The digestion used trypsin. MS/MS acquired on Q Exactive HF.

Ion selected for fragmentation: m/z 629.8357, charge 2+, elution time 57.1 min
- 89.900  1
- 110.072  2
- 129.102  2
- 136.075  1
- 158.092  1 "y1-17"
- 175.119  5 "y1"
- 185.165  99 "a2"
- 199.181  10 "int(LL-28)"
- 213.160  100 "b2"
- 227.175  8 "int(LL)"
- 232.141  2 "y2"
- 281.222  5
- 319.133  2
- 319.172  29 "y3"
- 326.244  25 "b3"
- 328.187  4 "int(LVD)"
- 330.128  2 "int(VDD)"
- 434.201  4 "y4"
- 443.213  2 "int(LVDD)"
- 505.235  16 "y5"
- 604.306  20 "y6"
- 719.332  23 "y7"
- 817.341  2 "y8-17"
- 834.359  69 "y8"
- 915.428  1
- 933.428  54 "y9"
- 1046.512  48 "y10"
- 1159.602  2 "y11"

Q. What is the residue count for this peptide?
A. A total of 12 residues.

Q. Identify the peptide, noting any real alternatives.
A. VLLVDDVADSGR
Estimated probability: 0.99